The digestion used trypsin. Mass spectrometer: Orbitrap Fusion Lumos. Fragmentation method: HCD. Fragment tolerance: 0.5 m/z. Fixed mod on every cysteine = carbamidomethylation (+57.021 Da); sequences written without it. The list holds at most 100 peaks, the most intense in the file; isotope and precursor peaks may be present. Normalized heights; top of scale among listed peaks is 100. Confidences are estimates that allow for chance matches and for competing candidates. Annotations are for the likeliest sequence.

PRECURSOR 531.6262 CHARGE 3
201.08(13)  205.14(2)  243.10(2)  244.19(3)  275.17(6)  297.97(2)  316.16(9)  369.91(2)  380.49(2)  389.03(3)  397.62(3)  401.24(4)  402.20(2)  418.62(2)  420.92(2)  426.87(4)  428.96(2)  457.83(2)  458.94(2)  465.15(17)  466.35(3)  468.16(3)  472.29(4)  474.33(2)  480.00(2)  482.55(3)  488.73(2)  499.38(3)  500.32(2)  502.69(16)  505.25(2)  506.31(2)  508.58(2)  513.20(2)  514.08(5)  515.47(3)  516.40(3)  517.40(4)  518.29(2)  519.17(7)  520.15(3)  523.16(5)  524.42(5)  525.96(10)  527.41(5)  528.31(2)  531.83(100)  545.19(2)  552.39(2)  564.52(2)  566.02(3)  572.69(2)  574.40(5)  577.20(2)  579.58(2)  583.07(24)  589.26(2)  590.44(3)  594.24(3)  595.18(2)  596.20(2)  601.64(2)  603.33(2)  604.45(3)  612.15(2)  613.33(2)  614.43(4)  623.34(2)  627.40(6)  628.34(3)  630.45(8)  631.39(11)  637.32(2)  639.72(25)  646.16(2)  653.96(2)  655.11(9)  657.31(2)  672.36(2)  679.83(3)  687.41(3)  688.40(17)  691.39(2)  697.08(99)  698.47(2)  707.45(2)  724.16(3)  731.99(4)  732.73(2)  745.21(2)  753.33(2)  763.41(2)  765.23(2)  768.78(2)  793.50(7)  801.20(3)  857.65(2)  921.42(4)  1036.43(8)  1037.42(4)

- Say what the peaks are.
    275.17 y3+
  793.50 y7+
  921.42 y8+
  583.07 y10++
  639.72 y11++
  697.08 y12++
  465.15 y12+++
  502.69 y13+++
  201.08 b2+
  316.16 b3+
  672.36 b6+
  525.96 p-H2O+++

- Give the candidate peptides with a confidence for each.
  SIDLKDKYQNLGAK
Posterior probability: 0.99

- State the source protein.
  Chaperonin homolog Hsp-60, mitochondrial (hsp-60, P50140), residues 74 to 87.